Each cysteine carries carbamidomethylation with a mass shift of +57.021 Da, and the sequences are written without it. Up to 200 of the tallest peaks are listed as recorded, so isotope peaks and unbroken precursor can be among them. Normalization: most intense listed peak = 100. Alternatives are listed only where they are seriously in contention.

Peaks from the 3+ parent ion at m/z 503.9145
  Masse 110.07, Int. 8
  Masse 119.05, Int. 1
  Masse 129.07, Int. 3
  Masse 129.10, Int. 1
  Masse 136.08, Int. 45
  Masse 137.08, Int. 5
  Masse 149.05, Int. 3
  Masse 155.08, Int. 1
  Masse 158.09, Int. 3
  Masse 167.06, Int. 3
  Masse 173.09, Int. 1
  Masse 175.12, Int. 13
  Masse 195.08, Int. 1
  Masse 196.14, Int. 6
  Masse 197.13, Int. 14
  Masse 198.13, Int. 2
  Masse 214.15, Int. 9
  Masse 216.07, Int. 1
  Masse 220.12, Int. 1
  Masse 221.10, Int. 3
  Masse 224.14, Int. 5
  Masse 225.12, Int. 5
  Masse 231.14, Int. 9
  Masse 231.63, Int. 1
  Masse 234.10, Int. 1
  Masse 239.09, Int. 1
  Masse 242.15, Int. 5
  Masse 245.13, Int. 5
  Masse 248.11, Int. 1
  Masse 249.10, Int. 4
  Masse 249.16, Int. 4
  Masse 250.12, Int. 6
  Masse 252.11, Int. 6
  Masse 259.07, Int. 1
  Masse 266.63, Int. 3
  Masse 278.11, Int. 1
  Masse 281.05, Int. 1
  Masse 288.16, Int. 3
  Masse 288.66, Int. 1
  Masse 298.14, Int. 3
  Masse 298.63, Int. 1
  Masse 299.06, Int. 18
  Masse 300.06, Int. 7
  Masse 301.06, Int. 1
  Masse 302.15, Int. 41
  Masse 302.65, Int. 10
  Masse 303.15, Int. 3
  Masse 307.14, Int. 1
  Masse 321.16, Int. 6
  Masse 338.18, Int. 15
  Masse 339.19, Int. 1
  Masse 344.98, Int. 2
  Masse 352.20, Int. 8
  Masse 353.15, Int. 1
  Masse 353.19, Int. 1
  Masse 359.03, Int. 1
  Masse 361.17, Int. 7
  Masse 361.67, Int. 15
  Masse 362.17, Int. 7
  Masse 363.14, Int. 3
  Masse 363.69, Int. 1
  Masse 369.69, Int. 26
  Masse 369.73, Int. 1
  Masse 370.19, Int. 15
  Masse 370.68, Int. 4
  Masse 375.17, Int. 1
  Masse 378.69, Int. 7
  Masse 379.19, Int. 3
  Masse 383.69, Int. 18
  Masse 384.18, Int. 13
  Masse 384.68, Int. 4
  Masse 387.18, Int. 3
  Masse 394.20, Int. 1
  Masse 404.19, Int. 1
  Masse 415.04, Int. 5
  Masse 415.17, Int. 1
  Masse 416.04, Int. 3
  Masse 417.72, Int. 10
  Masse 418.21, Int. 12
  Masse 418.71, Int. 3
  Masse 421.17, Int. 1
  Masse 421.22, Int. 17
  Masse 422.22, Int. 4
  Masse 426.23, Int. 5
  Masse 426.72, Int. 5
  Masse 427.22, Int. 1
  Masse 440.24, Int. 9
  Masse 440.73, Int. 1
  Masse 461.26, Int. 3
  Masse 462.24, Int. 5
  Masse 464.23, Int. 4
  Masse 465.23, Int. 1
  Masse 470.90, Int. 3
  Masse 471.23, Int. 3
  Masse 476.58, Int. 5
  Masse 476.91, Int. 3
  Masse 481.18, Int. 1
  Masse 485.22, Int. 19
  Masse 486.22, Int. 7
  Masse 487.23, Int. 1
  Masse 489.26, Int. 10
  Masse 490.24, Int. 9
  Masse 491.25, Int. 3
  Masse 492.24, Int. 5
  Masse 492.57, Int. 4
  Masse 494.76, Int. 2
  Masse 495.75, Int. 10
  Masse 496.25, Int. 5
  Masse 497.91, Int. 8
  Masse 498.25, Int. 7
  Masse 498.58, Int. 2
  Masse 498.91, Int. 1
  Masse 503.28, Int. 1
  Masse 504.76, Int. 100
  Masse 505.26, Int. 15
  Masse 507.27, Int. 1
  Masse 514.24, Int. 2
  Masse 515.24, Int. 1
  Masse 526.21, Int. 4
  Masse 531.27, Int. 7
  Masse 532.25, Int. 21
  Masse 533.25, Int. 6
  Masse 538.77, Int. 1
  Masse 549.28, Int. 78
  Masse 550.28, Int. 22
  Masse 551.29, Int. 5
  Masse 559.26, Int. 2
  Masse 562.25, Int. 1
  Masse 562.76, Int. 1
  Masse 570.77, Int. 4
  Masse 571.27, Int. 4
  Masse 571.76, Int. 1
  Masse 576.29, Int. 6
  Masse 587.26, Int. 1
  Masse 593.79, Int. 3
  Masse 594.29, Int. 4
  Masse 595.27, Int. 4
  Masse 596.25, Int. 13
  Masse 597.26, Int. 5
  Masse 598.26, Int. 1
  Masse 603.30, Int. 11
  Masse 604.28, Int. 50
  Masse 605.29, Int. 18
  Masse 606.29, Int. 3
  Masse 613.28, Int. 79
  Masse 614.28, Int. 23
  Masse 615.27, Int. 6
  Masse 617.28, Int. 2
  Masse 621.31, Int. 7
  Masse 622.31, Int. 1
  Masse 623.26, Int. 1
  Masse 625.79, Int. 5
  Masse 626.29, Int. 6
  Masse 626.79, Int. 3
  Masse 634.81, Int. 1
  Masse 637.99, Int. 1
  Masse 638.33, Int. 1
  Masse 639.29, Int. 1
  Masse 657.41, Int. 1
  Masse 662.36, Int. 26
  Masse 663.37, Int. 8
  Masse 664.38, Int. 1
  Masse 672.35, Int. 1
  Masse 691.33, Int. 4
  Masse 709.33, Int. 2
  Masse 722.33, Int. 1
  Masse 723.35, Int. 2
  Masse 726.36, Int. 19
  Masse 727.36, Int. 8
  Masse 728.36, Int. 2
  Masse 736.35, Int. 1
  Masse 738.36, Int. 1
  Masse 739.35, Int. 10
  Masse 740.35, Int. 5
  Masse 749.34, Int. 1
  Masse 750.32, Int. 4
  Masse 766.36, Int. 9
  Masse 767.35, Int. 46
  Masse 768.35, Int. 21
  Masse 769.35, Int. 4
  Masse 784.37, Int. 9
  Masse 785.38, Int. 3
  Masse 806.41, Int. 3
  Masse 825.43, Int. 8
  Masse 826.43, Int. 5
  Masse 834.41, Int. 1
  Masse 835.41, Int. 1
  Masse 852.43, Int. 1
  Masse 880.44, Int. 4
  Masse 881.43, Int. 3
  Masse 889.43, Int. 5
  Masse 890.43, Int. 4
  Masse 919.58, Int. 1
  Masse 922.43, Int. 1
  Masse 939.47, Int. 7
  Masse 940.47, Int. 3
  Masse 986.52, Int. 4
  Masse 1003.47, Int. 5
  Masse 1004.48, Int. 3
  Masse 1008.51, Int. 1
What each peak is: 110.07 H immonium | 136.08 Y immonium | 137.08 Y immonium isotope | 158.09 y1-NH3+ | 175.12 y1+ | 214.15 a2+ | 224.14 b2-H2O+ | 225.12 b2-NH3+ | 242.15 b2+ | 245.13 b4-H2O++ | 250.12 int. NY-CO | 252.11 int. HN | 278.11 int. NY | 298.63 y4-NH3++ | 302.15 b5-H2O++ | 302.65 b5-H2O++ isotope | 307.14 y4++ | 321.16 y2-NH3+ | 338.18 y2+ | 339.19 y2+ isotope | 352.20 b3-H2O+ | 363.69 y5++ | 383.69 b6-H2O++ | 384.18 b6-H2O++ isotope | 384.68 b6-H2O++ 2nd isotope | 415.17 int. HNY | 421.22 y3-CH4SO+ | 422.22 y3-CH4SO+ isotope | 485.22 y3+ | 486.22 y3+ isotope | 487.23 y3+ 2nd isotope | 489.26 b4-H2O+ | 490.24 b4-NH3+ | 491.25 b4-NH3+ isotope | 497.91 parent-H2O+++ | 507.27 b4+ | 538.77 y8-CH4SO++ | 549.28 y4-CH4SO+ | 550.28 y4-CH4SO+ isotope | 551.29 y4-CH4SO+ 2nd isotope | 562.25 y8-NH3++ | 570.77 y8++ | 571.27 y8++ isotope | 596.25 y4-NH3+ | 597.26 y4-NH3+ isotope | 598.26 y4-NH3+ 2nd isotope | 603.30 b5-H2O+ | 604.28 b5-NH3+ | 605.29 b5-NH3+ isotope | 606.29 b5-NH3+ 2nd isotope | 613.28 y4+ | 614.28 y4+ isotope | 621.31 b5+ | 622.31 b5+ isotope | 626.29 y9-NH3++ | 626.79 y9-NH3++ isotope | 662.36 y5-CH4SO+ | 663.37 y5-CH4SO+ isotope | 709.33 y5-NH3+ | 726.36 y5+ | 727.36 y5+ isotope | 728.36 y5+ 2nd isotope | 766.36 b6-H2O+ | 767.35 b6-NH3+ | 768.35 b6-NH3+ isotope | 769.35 b6-NH3+ 2nd isotope | 784.37 b6+ | 785.38 b6+ isotope | 825.43 y6-CH4SO+ | 826.43 y6-CH4SO+ isotope | 880.44 b7-NH3+ | 889.43 y6+ | 890.43 y6+ isotope | 939.47 y7-CH4SO+ | 940.47 y7-CH4SO+ isotope | 1003.47 y7+ | 1004.48 y7+ isotope
ID: QLQHNYIQM[Oxidation]YR
Confidence in the match: near certain, 99%
Other contenders: none found
Modified residues: oxidation on M9 | Monoisotopic mass: 1508.7194 Da | Precursor mass error: +1.5 ppm | Intensity explained: 60% | Cleavages seen: 9 of 10 | Neutral mass: 1508.722 Da | Stretches of unproven order: Q1-L2

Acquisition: The sample originates from Homo sapiens. Digestion was done with trypsin. The fragmentation method was HCD.